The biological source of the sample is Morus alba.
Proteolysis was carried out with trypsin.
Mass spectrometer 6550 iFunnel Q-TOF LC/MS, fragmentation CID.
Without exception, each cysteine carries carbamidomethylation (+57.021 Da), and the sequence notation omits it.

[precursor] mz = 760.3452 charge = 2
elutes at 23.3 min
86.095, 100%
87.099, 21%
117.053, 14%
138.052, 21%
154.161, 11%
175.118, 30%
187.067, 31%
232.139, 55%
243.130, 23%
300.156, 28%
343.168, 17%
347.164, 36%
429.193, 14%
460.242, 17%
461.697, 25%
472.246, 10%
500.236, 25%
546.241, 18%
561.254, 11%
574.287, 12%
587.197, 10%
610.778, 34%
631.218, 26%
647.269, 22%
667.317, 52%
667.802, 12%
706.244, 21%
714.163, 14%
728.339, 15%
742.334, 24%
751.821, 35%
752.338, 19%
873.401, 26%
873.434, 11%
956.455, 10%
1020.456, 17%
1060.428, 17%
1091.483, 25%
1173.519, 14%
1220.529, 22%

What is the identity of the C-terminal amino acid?
Arginine (R)

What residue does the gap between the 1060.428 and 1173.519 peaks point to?
The separation is 113.091, consistent with leucine or isoleucine (L/I) at residue mass 113.084.

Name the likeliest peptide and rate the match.
DAIEAM[Oxidation]NGQNLDGR
ID confidence: 99%

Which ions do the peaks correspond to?
- 86.095: immonium L/I
- 87.099: immonium L/I 13C
- 175.118: y1
- 232.139: y2
- 300.156: b3
- 347.164: y3
- 429.193: b4
- 500.236: b5
- 546.241: y10^2
- 574.287: y5
- 610.778: y11^2
- 647.269: b6
- 667.317: y12^2
- 728.339: p-CH4SO^2
- 742.334: y7-NH3
- 751.821: p-NH3^2
- 873.401: y8
- 956.455: y9-CH4SO
- 1020.456: y9
- 1060.428: b10
- 1091.483: y10
- 1173.519: b11
- 1220.529: y11

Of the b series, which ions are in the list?
b3, b4, b5, b6, b10 and b11.

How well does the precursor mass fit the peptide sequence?
The error is +1.7 ppm, given a calculated m/z of 760.3439.